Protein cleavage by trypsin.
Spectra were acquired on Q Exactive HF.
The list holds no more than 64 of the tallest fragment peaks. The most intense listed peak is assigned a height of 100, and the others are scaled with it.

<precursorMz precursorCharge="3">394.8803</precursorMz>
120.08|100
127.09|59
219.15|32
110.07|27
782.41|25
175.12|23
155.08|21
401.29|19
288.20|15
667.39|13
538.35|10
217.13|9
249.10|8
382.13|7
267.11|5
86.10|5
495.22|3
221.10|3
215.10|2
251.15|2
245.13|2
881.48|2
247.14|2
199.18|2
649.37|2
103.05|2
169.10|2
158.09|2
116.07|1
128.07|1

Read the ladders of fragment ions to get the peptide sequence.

The precursor appears at m/z 394.8803 with charge 3+; its neutral mass is 1181.619 Da.

y ladder, read from the C-terminal end, beginning with water plus a proton (19.018):
y1 175.12: +156.10 = R
y2 288.20: +113.08 = L/I
y3 401.29: +113.09 = L/I
y4 538.35: +137.06 = H
y5 667.39: +129.04 = E
y6 782.41: +115.02 = D
y7 881.48: +99.07 = V
From the last y ion to the intact peptide (MH+): 301.15 = an unread stretch

These singly charged ions give only part of the sequence: [gap 301.15]VDEHLLR. Read L as L or I.

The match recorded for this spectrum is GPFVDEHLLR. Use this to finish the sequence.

301.15 = GPF (calculated 301.143)
The whole peptide comes to 1181.619 Da, against 1181.619 measured.

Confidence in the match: secure
Labelled peaks:
mz,ion
120.08,imm F
127.09,a2
219.15,int. FV-CO
110.07,imm H
782.41,y6
175.12,y1
155.08,b2
401.29,y3
288.20,y2
667.39,y5
538.35,y4
217.13,int. PF-CO
249.10,int. EH-H2O
382.13,int. DEH
267.11,int. EH
86.10,imm L/I
495.22,int. DEHL
215.10,int. VD
251.15,int. HL
245.13,int. PF
881.48,y7
247.14,int. FV
649.37,y5-H2O
158.09,y1-NH3